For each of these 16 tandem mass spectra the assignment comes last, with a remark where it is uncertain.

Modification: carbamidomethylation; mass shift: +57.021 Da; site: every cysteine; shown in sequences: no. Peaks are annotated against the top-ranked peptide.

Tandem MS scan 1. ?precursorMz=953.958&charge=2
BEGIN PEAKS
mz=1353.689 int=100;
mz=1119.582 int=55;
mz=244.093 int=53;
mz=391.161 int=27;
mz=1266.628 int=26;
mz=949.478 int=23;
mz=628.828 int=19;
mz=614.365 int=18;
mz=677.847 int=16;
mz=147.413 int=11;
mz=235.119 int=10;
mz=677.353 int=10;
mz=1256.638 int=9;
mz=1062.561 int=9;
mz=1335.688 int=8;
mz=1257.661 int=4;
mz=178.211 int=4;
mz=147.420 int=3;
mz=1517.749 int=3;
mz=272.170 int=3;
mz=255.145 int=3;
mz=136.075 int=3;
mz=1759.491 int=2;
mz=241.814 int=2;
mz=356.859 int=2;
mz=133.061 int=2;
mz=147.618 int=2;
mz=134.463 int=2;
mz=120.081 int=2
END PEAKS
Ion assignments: y(2) +PR 272.170, y(5) +QTL 614.365, y(8) +GYD 949.478, y(9) +L 1062.561, y(10) +G 1119.582, y(11) +H 1256.638, y(11)^2 628.828, y(12) +P 1353.689, y(12)^2 677.353, b(2) +DQ 244.093, b(3) +F 391.161, y(2)-17 255.145, y(12)-18 1335.688, PH internal 235.119, F immonium 120.081, Y immonium 136.075
Likeliest peptide: DQFYPHGLGYDQTLPR
Match probability: 99%
Chemical formula: C87H123N23O26; Calculated monoisotopic mass: 1905.9010 Da; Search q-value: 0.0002; From protein: Nidogen-1 isoform X1 (LOC113497286, A0A7E5VWB2)

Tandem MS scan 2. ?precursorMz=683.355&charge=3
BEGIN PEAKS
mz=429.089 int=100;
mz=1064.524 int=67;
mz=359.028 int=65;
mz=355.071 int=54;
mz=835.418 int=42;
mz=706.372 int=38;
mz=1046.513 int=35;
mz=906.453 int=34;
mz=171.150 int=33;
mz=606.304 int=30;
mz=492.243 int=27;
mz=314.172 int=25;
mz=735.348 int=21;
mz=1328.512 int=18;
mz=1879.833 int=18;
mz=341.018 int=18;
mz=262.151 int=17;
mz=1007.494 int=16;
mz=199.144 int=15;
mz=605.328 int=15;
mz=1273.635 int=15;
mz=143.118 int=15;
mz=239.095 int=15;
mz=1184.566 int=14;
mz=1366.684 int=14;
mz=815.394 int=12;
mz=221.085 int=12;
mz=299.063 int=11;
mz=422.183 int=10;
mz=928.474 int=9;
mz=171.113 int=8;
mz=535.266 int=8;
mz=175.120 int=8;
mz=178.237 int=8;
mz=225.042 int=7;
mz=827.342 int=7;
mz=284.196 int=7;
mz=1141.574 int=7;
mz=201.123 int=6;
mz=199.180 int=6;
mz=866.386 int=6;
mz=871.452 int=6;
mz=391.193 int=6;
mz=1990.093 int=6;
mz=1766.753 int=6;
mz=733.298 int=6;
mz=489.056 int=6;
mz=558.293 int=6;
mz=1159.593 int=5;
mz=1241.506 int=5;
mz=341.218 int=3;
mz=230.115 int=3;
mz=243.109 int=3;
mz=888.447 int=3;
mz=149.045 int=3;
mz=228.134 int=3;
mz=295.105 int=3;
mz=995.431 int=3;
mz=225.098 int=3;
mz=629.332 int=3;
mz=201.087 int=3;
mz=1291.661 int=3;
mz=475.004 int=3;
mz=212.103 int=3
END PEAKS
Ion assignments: y(1) +R 175.120, y(2) +S 262.151, y(3) +E 391.193, y(4) +T 492.243, y(5) +L 605.328, y(6) +T 706.372, y(7) +E 835.418, y(8) +A 906.453, y(9) +T 1007.494, y(10) +G 1064.524, y(12) +NL 1291.661, b(2) +VV 199.144, b(3) +D 314.172, b(8) 871.452, y(8)-18 888.447, y(10)-18 1046.513, y(11)-18 1159.593, y(12)-18 1273.635, a(2) 171.150, LG-28 internal 143.118, LG internal 171.113, AE internal 201.087, TQ-18 internal 212.103, NL internal 228.134, TQ internal 230.115, QN internal 243.109
Likeliest peptide: VVDITTQNLGTAETLTESR
Match probability: 99%
Chemical formula: C85H146N24O34; Calculated monoisotopic mass: 2047.0433 Da; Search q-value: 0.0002

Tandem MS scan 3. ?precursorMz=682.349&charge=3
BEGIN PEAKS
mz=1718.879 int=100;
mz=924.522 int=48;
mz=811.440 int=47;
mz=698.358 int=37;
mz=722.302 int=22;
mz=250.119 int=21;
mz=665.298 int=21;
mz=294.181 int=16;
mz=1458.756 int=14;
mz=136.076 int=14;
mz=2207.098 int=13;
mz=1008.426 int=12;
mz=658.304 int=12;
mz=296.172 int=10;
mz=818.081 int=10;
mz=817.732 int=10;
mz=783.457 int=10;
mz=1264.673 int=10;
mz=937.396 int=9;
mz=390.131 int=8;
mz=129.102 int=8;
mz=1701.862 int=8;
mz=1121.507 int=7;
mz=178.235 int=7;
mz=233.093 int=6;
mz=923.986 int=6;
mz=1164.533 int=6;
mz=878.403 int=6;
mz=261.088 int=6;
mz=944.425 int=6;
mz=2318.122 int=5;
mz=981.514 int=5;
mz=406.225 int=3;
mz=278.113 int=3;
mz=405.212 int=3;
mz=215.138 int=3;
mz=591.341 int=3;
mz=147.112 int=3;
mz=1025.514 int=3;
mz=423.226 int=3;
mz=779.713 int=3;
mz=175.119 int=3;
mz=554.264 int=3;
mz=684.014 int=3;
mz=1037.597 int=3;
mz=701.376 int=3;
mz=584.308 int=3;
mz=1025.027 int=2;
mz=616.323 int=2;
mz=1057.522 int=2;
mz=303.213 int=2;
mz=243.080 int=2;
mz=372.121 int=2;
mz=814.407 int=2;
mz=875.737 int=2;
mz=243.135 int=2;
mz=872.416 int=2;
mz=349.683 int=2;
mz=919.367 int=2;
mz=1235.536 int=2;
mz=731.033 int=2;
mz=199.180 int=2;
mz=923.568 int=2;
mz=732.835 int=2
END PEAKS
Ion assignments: y(1) +K 147.112, y(6) 722.302, y(8) +NT 937.396, y(9) +A 1008.426, y(10) +I 1121.507, b(5) 584.308, b(6) +N 698.358, b(6)^2 349.683, b(7) +I 811.440, b(7)^2 406.225, b(8) +L 924.522, b(9) +I 1037.597, y(1)-18 129.102, y(6)-64 658.304, y(8)-18 919.367, y(9)-64 944.425
Likeliest peptide: RIENANILIANTPM[Oxidation]DTDK
Match probability: 45%
Lower-ranked matches: RLENANILIANTPM[Oxidation]DTDK (confidence 45%)

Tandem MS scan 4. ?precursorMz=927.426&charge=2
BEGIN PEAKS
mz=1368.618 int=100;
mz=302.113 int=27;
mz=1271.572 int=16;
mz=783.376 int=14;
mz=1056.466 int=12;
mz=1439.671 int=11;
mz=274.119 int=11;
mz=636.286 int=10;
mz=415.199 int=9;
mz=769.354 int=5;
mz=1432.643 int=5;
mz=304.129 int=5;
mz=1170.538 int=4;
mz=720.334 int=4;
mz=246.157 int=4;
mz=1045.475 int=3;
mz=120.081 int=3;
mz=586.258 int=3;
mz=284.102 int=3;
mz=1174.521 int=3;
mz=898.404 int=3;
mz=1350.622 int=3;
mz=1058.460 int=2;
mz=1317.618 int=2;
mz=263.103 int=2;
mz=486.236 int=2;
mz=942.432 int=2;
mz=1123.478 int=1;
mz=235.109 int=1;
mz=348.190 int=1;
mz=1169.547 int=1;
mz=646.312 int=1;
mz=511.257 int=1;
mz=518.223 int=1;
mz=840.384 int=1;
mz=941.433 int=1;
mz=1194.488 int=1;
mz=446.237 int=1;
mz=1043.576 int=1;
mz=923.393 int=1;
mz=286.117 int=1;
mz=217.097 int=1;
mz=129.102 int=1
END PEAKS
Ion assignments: y(2) +AR 246.157, y(4) +AE 446.237, y(6) +AE 646.312, y(7) +H 783.376, y(8) +D 898.404, y(9) +F 1045.475, y(10) +E 1174.521, y(11) +P 1271.572, y(11)^2 636.286, y(12) +P 1368.618, y(13) +A 1439.671, y(13)^2 720.334, b(2) +DW 302.113, b(3) +I 415.199, b(4) +A 486.236, b(15)^2 840.384, y(12)-18 1350.622, b(2)-18 284.102, a(2) 274.119, FD-28 internal 235.109, FD internal 263.103, F immonium 120.081
Likeliest peptide: DWIAPPEFDHAEAEAR
Match probability: 99%
Chemical formula: C83H116N22O27; Calculated monoisotopic mass: 1852.8380 Da; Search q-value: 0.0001

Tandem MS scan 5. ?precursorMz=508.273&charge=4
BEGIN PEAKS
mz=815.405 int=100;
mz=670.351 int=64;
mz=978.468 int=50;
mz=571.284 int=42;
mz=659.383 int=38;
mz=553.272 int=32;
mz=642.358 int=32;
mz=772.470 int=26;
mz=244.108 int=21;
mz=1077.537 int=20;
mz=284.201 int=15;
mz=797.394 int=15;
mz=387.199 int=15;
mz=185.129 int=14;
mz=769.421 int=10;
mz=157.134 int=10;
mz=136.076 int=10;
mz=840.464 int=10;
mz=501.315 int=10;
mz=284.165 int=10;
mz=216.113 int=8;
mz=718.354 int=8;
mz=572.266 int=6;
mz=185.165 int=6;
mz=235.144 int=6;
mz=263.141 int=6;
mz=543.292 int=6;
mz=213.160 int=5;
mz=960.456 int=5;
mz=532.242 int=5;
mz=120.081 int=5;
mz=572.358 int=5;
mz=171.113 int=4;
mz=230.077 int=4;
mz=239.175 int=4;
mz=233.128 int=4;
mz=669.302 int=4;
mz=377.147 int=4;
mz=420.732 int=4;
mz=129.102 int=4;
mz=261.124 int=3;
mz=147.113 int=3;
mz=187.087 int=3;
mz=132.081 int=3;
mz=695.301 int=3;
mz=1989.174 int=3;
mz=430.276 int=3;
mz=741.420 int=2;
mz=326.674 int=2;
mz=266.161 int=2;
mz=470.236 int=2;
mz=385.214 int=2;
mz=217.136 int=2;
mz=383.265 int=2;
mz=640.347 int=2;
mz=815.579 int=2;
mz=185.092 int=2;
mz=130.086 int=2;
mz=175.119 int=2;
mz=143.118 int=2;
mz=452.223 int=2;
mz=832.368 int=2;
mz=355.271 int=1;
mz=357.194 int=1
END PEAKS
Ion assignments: y(1) +K 147.113, y(4) +ADH 470.236, y(6) +FT 718.354, y(7) +P 815.405, y(8) +Y 978.468, y(9) +V 1077.537, b(3) +RTE 387.199, b(5) +PS 571.284, b(6) +V 670.351, b(7) +V 769.421, b(7)^2 385.214, b(8) +A 840.464, b(8)^2 420.732, y(1)-18 129.102, y(1)-17 130.086, y(2)-18 266.161, y(4)-18 452.223, y(7)-18 797.394, y(8)-18 960.456, b(5)-18 553.272, b(6)-18^2 326.674, a(5) 543.292, a(6) 642.358, VA-28 internal 143.118, AI-28 internal 157.134, VA internal 171.113, PS internal 185.092, AI internal 185.129, IV-28 internal 185.165, IV internal 213.160, YP-28 internal 233.128, VY-28 internal 235.144, YP internal 261.124, VY internal 263.141, VVAI internal 383.265, PFTAD internal 532.242, PFTADH internal 669.302, F immonium 120.081, Y immonium 136.076
Likeliest peptide: RTEPSVVAIVYPFTADHK
Match probability: 98%
Chemical formula: C93H144N24O27; Calculated monoisotopic mass: 2029.0633 Da; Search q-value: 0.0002; From protein: ATP-citrate synthase (LOC113505697, A0A7E5WTZ2)

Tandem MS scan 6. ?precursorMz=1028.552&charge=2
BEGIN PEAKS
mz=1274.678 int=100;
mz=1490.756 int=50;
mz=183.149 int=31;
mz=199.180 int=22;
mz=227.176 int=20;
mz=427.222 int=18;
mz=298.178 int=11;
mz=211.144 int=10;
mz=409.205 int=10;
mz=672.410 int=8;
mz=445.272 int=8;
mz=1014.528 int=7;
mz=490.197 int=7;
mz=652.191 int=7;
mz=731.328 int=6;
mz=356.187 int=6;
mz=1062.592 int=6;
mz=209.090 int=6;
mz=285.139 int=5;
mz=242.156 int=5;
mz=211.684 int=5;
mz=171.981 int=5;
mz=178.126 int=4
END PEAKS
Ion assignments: y(4) 445.272, y(6) +QV 672.410, y(9) +YNI 1062.592, y(11) +PD 1274.678, y(13) +SE 1490.756, b(2) +IL 227.176, a(2) 199.180, PI-28 internal 183.149, PI internal 211.144, PIS internal 298.178, EPIS internal 427.222, PDYN internal 490.197
Likeliest peptide: ILEPISEPDYNIQVQAVK
Match probability: 90%
Chemical formula: C93H150N22O30; Calculated monoisotopic mass: 2055.0888 Da; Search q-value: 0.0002

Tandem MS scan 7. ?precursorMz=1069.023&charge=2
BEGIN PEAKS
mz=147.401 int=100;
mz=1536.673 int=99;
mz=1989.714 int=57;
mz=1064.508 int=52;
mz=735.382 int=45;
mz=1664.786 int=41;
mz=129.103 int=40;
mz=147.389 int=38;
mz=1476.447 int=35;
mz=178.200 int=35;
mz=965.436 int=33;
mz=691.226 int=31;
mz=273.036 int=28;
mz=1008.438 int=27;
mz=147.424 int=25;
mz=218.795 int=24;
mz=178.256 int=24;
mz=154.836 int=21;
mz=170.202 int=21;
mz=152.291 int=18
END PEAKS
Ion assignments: y(6) 735.382, y(8) +DD 965.436, y(9) +V 1064.508, y(14) 1664.786
Likeliest peptide: LSSGKKEDEVVDDGFQEVR
Match probability: 90%
Chemical formula: C90H145N25O35; Calculated monoisotopic mass: 2136.0335 Da; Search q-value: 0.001; From protein: Protein PRRC2C-like (LOC113493000, A0A7E5VE28)

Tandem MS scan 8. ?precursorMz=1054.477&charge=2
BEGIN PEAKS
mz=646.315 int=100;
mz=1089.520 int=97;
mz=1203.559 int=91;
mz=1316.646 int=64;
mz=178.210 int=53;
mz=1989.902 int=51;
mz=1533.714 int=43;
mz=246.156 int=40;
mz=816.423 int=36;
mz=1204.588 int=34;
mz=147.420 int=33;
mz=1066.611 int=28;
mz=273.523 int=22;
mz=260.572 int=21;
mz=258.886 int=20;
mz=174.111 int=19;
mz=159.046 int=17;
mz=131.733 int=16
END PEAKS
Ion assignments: y(2) +AR 246.156, y(6) 646.315, y(8) +AV 816.423, y(11) +GSE 1089.520, y(12) +N 1203.559, y(13) +I 1316.646
Likeliest peptide: MDISESEINGSEAVSSPEAR
Match probability: 90%
Chemical formula: C84H138N24O37S; Calculated monoisotopic mass: 2106.9375 Da; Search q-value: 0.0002; From protein: Uncharacterized protein LOC113503390 (LOC113503390, A0A7E5WL96)

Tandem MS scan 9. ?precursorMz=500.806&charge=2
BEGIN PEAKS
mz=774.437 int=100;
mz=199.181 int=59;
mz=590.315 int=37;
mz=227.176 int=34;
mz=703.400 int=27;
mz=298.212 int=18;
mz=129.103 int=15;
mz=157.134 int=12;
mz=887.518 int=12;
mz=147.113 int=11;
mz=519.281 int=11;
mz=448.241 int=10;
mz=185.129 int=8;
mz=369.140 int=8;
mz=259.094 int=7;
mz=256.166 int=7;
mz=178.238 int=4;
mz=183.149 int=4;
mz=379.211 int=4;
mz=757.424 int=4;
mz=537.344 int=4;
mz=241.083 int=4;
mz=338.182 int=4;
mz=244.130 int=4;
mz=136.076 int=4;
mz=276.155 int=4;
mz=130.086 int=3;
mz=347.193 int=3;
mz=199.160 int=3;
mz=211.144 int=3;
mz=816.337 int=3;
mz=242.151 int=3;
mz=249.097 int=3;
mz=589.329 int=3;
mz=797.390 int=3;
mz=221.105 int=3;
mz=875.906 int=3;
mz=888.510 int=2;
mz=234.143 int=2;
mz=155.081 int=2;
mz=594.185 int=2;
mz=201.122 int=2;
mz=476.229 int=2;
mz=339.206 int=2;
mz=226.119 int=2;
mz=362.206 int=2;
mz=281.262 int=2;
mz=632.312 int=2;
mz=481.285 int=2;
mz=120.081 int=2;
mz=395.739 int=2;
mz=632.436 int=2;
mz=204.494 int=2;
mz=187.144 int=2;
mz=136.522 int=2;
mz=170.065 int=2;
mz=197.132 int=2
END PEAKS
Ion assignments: y(1) +K 147.113, y(2) +E 276.155, y(3) +A 347.193, y(4) +T 448.241, y(5) +A 519.281, y(6) +A 590.315, y(7) +L 703.400, y(8) +A 774.437, y(9) +L 887.518, b(2) +LL 227.176, b(3) +A 298.212, y(1)-18 129.103, y(1)-17 130.086, y(8)-17^2 379.211, a(2) 199.181, LA-28 internal 157.134, LA internal 185.129, AAT-18 internal 226.119, AAT internal 244.130, ALA internal 256.166
Likeliest peptide: LLALAATAEK
Match probability: 99%
Chemical formula: C45H81N11O14; Calculated monoisotopic mass: 999.5964 Da; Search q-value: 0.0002

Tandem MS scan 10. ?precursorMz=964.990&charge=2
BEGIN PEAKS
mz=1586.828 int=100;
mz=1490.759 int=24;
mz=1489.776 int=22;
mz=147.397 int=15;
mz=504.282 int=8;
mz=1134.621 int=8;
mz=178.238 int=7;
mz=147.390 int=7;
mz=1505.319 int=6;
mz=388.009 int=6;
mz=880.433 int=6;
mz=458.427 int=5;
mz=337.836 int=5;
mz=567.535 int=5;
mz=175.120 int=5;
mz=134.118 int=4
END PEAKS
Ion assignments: y(1) +R 175.120, y(4) +DTL 504.282, y(10) 1134.621, y(14) 1489.776, y(15) +P 1586.828
Likeliest peptide: LDNPPNGSAALFIDDTLR
Match probability: 90%
Chemical formula: C84H133N23O29; Calculated monoisotopic mass: 1927.9640 Da; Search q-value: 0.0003; From protein: Phosphatidylinositol-binding clathrin assembly protein LAP isoform X1 (LOC113499322, A0A7E5W4X5)

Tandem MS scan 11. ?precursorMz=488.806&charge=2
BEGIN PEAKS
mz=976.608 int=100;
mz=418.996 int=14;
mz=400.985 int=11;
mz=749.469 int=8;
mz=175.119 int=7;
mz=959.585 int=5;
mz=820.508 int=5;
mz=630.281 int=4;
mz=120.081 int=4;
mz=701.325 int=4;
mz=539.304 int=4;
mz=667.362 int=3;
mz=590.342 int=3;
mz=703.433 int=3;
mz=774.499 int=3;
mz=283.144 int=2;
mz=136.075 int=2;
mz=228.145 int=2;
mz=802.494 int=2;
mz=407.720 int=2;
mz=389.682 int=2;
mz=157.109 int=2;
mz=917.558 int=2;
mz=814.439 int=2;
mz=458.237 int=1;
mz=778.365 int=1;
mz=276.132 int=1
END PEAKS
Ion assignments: y(1) +R 175.119, y(7) 749.469, y(8) +A 820.508, b(2) +RA 228.145, b(6) 590.342, b(7) +L 703.433, b(8) +V 802.494, y(1)-18 157.109, a(8) 774.499, p 976.608
Likeliest peptide: RAPPPALVR
Match probability: 90%
Chemical formula: C44H77N15O10; Calculated monoisotopic mass: 975.5978 Da; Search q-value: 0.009; From protein: SAFB-like transcription modulator isoform X2 (LOC113499331, A0A7E5W5R9)

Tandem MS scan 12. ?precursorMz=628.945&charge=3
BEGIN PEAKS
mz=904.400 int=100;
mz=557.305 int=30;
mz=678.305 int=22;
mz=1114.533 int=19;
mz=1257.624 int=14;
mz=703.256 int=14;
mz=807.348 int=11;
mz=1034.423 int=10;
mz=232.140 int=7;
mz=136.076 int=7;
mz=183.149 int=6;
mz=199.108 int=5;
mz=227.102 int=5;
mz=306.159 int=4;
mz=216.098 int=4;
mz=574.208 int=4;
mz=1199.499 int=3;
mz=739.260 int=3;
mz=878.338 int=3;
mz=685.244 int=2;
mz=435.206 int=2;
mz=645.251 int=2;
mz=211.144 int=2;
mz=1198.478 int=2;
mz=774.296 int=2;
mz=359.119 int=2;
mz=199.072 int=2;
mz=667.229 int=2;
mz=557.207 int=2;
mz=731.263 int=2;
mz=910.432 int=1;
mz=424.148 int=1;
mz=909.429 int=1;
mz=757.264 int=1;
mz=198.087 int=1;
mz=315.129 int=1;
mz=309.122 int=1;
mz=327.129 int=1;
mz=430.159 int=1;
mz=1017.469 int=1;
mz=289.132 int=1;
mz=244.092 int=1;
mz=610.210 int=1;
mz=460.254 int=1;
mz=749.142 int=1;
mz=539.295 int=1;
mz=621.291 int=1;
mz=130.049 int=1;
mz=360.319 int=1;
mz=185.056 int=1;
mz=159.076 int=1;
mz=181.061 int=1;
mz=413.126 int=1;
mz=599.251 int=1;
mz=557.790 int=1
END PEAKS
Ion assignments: y(2) +GR 232.140, y(4) +ID 460.254, y(5) +P 557.305, b(6) 731.263, b(7) +F 878.338, b(9) +VG 1034.423, b(10)^2 +Y 599.251, y(5)-18 539.295, b(4)-18 413.126, Y immonium 136.076
Likeliest peptide: DDEAYHFVGYMPIDGR
Match probability: 90%
Chemical formula: C84H117N21O27S; Calculated monoisotopic mass: 1883.8148 Da; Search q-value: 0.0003

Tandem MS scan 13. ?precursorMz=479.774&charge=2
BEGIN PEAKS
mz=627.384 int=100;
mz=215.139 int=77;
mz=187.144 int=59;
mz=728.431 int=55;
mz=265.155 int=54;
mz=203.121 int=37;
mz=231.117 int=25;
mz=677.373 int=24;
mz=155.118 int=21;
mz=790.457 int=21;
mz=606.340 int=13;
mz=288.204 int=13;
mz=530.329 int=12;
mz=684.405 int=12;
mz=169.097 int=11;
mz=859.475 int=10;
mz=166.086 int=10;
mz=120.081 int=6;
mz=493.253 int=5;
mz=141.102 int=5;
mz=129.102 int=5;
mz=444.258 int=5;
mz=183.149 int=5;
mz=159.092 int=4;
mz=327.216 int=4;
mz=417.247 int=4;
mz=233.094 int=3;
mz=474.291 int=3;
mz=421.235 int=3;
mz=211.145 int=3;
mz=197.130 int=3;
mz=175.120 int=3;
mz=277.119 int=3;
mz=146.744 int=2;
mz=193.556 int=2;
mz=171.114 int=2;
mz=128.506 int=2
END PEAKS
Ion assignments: y(1) +R 175.120, y(2) +L 288.204, y(3) +E 417.247, y(4) +L 530.329, y(5) +P 627.384, y(6) +T 728.431, y(7) +M 859.475, b(2) +VM 231.117, y(7)-18^2 421.235, a(2) 203.121, PL-28 internal 183.149, PL internal 211.145, MT internal 233.094
Likeliest peptide: VMTPLELR
Match probability: 99%
Chemical formula: C42H75N11O12S; Calculated monoisotopic mass: 957.5317 Da; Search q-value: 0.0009

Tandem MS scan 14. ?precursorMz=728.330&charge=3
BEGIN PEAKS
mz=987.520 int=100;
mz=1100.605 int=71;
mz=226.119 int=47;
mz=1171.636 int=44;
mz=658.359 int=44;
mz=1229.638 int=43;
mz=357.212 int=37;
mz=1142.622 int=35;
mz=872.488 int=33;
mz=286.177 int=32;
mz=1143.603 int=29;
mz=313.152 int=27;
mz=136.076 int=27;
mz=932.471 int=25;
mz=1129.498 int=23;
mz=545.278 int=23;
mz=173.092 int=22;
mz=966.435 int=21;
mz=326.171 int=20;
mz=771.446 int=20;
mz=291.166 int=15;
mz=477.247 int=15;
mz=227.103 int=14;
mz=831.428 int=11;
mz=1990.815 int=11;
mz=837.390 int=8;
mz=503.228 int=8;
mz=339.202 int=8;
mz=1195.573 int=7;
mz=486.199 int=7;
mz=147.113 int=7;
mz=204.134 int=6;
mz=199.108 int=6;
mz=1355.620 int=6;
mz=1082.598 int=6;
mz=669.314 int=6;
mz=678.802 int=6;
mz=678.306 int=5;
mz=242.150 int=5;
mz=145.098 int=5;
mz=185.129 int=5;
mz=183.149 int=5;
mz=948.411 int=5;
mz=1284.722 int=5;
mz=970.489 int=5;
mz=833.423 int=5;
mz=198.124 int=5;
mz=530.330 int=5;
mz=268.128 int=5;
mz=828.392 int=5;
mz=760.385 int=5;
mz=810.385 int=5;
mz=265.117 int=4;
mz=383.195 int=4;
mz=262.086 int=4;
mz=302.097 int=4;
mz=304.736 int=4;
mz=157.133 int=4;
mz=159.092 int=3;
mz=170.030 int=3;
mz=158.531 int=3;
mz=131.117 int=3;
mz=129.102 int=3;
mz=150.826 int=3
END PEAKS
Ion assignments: y(1) +K 147.113, y(2) +G 204.134, y(3) +S 291.166, y(4) +W 477.247, y(7) +TCV 837.390, y(8) +E 966.435, y(9) +Y 1129.498, y(11)^2 +PE 678.306, b(2) +IQ 242.150, b(4) +TC 503.228, b(7) +PLD 828.392, y(1)-18 129.102, b(3)-17 326.171, b(4)-17 486.199, b(7)-18 810.385, Y immonium 136.076, W immonium 159.092, y(11)^2 M+1 678.802
Likeliest peptide: IQTCPLDPEYETCVWSGK
Match probability: 98%
Chemical formula: C95H143N23O32S2; Calculated monoisotopic mass: 2181.9711 Da; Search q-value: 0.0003; From protein: E3 ubiquitin-protein ligase (LOC113494342, A0A7E5VJS4)

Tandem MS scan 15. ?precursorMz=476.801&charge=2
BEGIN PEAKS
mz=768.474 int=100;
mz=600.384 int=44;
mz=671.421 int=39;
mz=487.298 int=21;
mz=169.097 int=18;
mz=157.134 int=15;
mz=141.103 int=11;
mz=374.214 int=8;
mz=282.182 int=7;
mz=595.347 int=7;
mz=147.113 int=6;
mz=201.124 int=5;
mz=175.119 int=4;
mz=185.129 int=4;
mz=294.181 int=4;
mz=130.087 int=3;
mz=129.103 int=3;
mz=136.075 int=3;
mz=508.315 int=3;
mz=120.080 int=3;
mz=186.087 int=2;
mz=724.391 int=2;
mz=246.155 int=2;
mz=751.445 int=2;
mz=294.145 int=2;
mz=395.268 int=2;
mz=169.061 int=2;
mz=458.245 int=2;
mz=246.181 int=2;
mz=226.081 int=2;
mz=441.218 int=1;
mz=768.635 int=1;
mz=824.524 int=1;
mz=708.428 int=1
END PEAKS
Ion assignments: y(1) +R 175.119, y(2) +A 246.155, y(3) +Q 374.214, y(4) +L 487.298, y(5) +L 600.384, y(6) +A 671.421, y(7) +P 768.474, b(2) +AL 185.129, b(3) +P 282.182, y(7)-17 751.445, a(2) 157.134, PA-28 internal 141.103, PA internal 169.097, LPAL internal 395.268
Likeliest peptide: ALPALLQAR
Match probability: 99%
Chemical formula: C43H77N13O11; Calculated monoisotopic mass: 951.5866 Da; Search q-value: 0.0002; From protein: Tuberin (LOC113508080, A0A7E5X383)

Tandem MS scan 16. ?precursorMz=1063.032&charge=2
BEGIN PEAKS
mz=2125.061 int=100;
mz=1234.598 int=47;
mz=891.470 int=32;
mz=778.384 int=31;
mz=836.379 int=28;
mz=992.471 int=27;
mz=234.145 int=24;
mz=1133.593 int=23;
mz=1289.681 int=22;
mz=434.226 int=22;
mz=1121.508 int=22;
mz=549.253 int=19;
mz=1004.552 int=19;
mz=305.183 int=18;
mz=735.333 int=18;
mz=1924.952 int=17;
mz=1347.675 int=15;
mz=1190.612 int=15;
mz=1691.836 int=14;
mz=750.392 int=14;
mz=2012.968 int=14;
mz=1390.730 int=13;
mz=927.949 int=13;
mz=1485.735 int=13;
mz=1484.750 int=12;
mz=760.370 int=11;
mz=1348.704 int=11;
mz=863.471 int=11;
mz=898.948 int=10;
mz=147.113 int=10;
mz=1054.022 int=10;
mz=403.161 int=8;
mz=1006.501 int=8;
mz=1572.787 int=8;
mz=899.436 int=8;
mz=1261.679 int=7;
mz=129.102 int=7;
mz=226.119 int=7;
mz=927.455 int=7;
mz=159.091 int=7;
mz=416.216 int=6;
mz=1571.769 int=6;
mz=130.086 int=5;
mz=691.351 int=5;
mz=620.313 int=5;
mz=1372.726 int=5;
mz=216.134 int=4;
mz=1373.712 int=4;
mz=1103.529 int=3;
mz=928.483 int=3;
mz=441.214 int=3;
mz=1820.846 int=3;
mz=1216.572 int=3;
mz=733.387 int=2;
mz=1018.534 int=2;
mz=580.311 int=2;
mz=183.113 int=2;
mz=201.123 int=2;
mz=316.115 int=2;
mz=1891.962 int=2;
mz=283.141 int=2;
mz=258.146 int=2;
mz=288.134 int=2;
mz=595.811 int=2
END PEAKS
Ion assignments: y(1) +K 147.113, y(2) +S 234.145, y(3) +A 305.183, y(4) +E 434.226, y(5) +D 549.253, y(6) +W 735.333, y(7) +T 836.379, y(9) +GV 992.471, y(10) +E 1121.508, y(11) +L 1234.598, y(12) +I 1347.675, y(13) +H 1484.750, y(14) +S 1571.769, y(16)^2 +PQ 898.948, y(17)^2 +G 927.455, y(18) +A 1924.952, y(19)^2 +S 1006.501, b(2) +IS 201.123, b(8) 778.384, b(9) +I 891.470, b(10) +L 1004.552, b(11) +E 1133.593, b(12) +G 1190.612, b(12)^2 595.811, b(13) +V 1289.681, b(14) +T 1390.730, b(16) +WD 1691.836, y(1)-18 129.102, y(1)-17 130.086, y(2)-18 216.134, y(4)-18 416.216, y(11)-18 1216.572, b(2)-18 183.113, b(8)-18 760.370, b(14)-18 1372.726, b(14)-17 1373.712, a(8) 750.392, a(9) 863.471, p-18^2 1054.022, p 2125.061, PQ internal 226.119, GVT internal 258.146, GPQ internal 283.141, TW internal 288.134, DEA internal 316.115, TWD internal 403.161, W immonium 159.091, y(17)^2 M+1 927.949
Likeliest peptide: ISAGPQSHILEGVTWDEASK
Match probability: 99%
Chemical formula: C93H145N25O32; Calculated monoisotopic mass: 2124.0487 Da; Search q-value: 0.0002

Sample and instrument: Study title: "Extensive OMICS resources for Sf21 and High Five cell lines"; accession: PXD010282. Species listed for the study: Spodoptera frugiperda and Trichoplusia ni. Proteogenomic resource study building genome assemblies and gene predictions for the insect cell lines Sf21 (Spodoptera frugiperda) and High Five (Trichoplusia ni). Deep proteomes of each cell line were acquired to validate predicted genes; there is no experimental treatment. The peptides result from digestion with trypsin. Peaks come from MaxQuant's processed lists, in which most multiply charged fragments are given as 1+.